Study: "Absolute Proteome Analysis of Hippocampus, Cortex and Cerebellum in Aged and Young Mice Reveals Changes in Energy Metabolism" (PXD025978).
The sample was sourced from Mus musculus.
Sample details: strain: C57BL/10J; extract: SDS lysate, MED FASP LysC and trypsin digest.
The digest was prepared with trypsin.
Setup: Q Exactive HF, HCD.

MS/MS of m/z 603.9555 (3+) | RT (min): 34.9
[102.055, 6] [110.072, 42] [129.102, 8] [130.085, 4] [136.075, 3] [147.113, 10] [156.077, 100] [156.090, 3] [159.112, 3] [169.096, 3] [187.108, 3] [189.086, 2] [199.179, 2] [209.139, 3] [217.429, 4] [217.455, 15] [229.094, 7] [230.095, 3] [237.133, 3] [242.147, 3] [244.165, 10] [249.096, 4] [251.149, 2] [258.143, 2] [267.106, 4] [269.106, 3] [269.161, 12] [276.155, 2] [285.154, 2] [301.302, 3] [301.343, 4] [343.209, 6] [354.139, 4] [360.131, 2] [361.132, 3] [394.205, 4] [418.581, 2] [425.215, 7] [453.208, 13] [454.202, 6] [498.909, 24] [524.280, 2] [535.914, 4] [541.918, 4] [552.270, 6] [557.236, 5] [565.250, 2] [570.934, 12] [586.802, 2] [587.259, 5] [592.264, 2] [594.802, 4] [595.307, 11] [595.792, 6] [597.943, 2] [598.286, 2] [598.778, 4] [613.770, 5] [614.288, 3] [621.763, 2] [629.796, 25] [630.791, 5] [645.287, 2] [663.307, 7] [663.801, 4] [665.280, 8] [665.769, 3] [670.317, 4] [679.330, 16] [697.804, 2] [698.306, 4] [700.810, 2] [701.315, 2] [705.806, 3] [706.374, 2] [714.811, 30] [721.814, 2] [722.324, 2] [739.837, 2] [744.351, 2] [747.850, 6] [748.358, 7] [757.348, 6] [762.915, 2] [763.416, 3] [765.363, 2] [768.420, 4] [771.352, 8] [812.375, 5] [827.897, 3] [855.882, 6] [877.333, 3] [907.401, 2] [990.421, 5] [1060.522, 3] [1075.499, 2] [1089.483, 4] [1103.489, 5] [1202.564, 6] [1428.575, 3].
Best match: VSEHVGSRTQDECILH (almost certain)
Elemental formula: C74H120N24O27S; Calculated mass: 1808.8475 Da; Bond coverage: 10 of 15; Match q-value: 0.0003; Observed mass: 1808.845 Da; Specificity: one end was not made by the enzyme
Ion assignments: 102.055 = imm(E); 110.072 = imm(H); 156.077 = y1; 159.112 = a2; 169.096 = b2-H2O; 187.108 = b2; 209.139 = internal HV-CO; 237.133 = internal HV; 249.096 = internal EH-H2O; 251.149 = y2-H2O; 267.106 = internal EH; 269.161 = y2; 354.139 = internal SEH; 425.215 = a4; 453.208 = b4; 498.909 = y13^3+; 524.280 = a5; 541.918 = y14^3+; 552.270 = b5; 570.934 = y15^3+; 597.943 = parent-H2O^3+; 598.286 = parent-NH3^3+; 598.778 = b11^2+; 614.288 = y5; 629.796 = y11^2+; 663.307 = b12^2+; 670.317 = y12-H2O^2+; 679.330 = y12^2+; 705.806 = b13-H2O^2+; 714.811 = b13^2+; 747.850 = y13^2+; 748.358 = y13^2+ isotope; 771.352 = b14^2+; 812.375 = y14^2+; 827.897 = b15^2+; 855.882 = y15^2+